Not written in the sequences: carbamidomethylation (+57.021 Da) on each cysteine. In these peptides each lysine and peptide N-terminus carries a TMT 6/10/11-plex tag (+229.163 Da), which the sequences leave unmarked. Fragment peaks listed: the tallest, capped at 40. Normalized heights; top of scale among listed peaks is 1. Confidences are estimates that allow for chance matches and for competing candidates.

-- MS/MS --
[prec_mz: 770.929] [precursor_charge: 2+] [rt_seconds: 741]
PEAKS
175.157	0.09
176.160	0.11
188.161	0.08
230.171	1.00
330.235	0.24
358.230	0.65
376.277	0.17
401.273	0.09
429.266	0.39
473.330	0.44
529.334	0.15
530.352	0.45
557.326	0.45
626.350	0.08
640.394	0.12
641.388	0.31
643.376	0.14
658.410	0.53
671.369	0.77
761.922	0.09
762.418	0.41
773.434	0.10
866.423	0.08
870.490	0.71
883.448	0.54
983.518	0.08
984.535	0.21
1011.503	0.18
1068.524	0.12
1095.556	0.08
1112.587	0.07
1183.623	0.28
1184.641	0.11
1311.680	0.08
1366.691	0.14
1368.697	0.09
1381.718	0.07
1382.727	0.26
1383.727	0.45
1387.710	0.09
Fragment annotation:
- y1 +K, 376.277
- y2 +P, 473.330
- y3 +G, 530.352
- y4 +Q, 658.410
- y5 +D, 773.434
- y6 +P, 870.490
- y7 +N, 984.535
- y8 +Q, 1112.587
- y9 +A, 1183.623
- b1 +Q, 358.230
- b2 +A, 429.266
- b3 +Q, 557.326
- b4 +N, 671.369
- b6 +PD, 883.448
- b7 +Q, 1011.503
- b8 +G, 1068.524
- y4-NH3, 641.388
- y8-NH3, 1095.556
- b6-NH3, 866.423
- a1, 330.235
- a2, 401.273
- a3, 529.334
- a4, 643.376
- a7, 983.518
- precursor-H2O++, 761.922
- precursor-NH3++, 762.418
- cleaved tag, 230.171
Rank 1: QAQNPDQGPK [almost certain]
Calculated mass: 1539.8411 Da; Share of listed intensity explained: 83%; Taxon: Homo sapiens; Residues whose order the peaks leave open: none

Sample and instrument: Source organism: Homo sapiens. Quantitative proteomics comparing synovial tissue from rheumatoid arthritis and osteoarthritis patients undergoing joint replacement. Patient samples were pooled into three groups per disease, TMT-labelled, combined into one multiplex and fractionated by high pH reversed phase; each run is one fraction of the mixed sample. Synovial tissue lysed in SDT buffer (SDS, Tris, DTT), trypsin digestion, TMT labelling, high pH reversed-phase fractionation into fractions, LC-MS/MS on Q Exactive. Conditions of this sample: run type: fraction series; material: synovial tissue; mixed groups: rheumatoid arthritis pools and osteoarthritis pools; extract: high pH reversed-phase peptide fraction. Digestion of the proteins employed trypsin. Spectra were acquired by HCD fragmentation; the instrument was Q Exactive.